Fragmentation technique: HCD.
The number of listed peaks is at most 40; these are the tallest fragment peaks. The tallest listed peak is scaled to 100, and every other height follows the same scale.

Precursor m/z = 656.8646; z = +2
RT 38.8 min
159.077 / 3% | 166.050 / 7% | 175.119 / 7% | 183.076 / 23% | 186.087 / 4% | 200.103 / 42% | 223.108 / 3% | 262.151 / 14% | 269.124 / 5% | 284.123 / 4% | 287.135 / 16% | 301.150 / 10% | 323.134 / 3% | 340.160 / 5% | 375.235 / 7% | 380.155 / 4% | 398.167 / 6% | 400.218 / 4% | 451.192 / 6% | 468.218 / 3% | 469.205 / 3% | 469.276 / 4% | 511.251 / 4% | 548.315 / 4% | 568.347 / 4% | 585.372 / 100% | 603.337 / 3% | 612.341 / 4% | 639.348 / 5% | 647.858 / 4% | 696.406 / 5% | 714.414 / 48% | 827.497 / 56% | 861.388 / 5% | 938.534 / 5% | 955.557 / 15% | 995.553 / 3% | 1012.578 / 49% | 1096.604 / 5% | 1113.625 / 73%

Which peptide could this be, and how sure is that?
{"AQTGQLEPLLSR": 0.99}

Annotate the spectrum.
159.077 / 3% int(TG) | 166.050 / 7% ? | 175.119 / 7% y1 | 183.076 / 23% b2-NH3 | 186.087 / 4% int(GQ) | 200.103 / 42% b2 | 223.108 / 3% ? | 262.151 / 14% y2 | 269.124 / 5% int(QTG-H2O) | 284.123 / 4% b3-NH3 | 287.135 / 16% int(QTG) | 301.150 / 10% b3 | 323.134 / 3% ? | 340.160 / 5% b4-H2O | 375.235 / 7% y3 | 380.155 / 4% ? | 398.167 / 6% ? | 400.218 / 4% int(TGQL) | 451.192 / 6% ? | 468.218 / 3% b5-H2O | 469.205 / 3% b5-NH3 | 469.276 / 4% y8-H2O(2+) | 511.251 / 4% ? | 548.315 / 4% y10-H2O(2+) | 568.347 / 4% y5-NH3 | 585.372 / 100% y5 | 603.337 / 3% ? | 612.341 / 4% y11-H2O(2+) | 639.348 / 5% ? | 647.858 / 4% precursor-H2O(2+) | 696.406 / 5% y6-H2O | 714.414 / 48% y6 | 827.497 / 56% y7 | 861.388 / 5% ? | 938.534 / 5% y8-NH3 | 955.557 / 15% y8 | 995.553 / 3% y9-NH3 | 1012.578 / 49% y9 | 1096.604 / 5% y10-NH3 | 1113.625 / 73% y10

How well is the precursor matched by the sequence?
Referenced to the computed m/z of 656.8646, the error is 0.0 ppm.

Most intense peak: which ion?
Peak at m/z 585.372, assigned y5: the last 5 residues (PLLSR), charge 1+.

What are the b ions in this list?
b2 and b3.

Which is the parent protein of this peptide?
Proline dehydrogenase 1, mitochondrial (PRODH, O43272), residues 336 to 347.